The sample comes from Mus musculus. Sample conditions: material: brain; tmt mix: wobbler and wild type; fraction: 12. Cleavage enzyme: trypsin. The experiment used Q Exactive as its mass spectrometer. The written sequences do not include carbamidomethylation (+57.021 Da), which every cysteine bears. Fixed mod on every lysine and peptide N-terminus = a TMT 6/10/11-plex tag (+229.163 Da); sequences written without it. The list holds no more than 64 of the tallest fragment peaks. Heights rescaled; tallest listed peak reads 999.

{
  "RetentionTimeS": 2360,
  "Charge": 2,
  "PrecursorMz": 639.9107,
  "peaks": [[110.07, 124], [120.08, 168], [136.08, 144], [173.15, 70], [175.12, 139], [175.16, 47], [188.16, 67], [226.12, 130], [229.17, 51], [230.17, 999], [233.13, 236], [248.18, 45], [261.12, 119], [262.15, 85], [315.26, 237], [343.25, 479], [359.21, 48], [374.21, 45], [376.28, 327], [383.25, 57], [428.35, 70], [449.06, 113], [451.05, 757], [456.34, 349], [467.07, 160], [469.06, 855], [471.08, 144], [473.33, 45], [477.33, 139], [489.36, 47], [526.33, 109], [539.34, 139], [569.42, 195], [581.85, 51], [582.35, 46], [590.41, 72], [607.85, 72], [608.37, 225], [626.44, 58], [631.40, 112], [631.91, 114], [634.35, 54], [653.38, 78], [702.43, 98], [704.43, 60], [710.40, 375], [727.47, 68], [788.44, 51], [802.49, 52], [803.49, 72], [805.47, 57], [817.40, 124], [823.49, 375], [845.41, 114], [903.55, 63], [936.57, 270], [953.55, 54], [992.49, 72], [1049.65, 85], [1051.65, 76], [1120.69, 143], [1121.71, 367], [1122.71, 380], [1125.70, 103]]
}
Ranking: {"LILGNYK": 0.99}
Mods: only the fixed ones; Elemental formula: C55[13C]8H105N11[15N]2O14; Mass error: -3.5 ppm; Share of listed intensity explained: 41%; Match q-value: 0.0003; Residues whose order the peaks leave open: none
Peak annotations: {"230.17": "intact tag", "343.25": "b1", "823.49": "y5", "710.40": "y4", "456.34": "b2", "376.28": "y1", "936.57": "y6", "315.26": "a1", "569.42": "b3", "136.08": "immonium Y", "539.34": "y2", "631.91": "p-NH3++ M+1", "631.40": "p-NH3++", "653.38": "y3", "428.35": "a2", "903.55": "b6", "626.44": "b4"}